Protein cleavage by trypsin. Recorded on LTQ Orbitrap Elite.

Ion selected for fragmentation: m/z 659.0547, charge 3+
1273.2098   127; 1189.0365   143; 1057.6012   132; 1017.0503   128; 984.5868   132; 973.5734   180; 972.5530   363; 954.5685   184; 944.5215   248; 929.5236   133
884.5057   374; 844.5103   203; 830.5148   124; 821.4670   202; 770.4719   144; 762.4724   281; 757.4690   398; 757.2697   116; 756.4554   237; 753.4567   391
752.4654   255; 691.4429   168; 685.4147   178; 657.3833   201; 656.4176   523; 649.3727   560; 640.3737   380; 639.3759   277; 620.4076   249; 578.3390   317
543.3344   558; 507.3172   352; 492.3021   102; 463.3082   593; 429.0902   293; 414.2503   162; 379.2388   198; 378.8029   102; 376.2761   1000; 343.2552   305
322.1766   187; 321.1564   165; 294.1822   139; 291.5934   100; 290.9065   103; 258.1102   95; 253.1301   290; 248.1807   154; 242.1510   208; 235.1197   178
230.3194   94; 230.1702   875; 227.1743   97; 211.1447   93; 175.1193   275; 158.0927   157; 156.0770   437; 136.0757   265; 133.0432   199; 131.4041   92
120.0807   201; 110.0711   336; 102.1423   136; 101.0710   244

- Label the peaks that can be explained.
  376.2761 -> y1, 463.3082 -> y2, 578.3390 -> y3, 649.3727 -> y4, 343.2552 -> b1, 543.3344 -> b3, 656.4176 -> b4, 757.4690 -> b5, 972.5530 -> b7, 101.0710 -> Q immonium, 230.1702 -> cleaved tag

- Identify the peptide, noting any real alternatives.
  [TMT6plex]-IAELTSQLQLADSK[TMT6plex] (prob. 99%)

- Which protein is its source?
  Protein phosphatase 1 regulatory subunit 21 (Ppp1r21, F1LYZ8), residues 675 to 688.